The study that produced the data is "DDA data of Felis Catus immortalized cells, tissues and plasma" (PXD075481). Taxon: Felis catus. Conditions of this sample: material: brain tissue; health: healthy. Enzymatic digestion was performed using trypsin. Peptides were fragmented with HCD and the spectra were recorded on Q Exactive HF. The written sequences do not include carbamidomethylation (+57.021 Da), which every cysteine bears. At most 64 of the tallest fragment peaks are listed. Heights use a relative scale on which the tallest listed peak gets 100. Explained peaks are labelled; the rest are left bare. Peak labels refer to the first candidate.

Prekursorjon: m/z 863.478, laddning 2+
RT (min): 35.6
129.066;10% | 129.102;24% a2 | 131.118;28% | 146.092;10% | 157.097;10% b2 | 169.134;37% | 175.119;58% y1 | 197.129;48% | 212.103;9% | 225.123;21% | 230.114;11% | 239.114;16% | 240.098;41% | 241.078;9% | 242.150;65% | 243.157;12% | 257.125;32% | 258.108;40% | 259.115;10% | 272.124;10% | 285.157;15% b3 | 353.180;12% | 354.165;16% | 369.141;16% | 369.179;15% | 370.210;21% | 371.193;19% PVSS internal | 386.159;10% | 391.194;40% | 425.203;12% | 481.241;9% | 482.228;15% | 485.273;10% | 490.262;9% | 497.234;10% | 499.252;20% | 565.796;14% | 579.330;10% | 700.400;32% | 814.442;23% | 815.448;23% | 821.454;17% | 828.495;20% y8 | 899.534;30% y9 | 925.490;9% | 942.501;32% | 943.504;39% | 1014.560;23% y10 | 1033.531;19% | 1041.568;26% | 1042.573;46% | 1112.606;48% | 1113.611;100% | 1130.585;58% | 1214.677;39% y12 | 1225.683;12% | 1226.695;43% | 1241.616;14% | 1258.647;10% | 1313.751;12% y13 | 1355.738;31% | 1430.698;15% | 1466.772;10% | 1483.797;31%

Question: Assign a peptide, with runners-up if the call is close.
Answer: {"GVQQVTVDAPVSSVALR": "99%"}
Likely co-fragmented peptide: VPVGDQPPDIEYQIR [z=2] - b2 197.129, y4 579.330, y6 821.454, y8 1033.531, y9 1130.585, y10 1258.647, y12 1430.698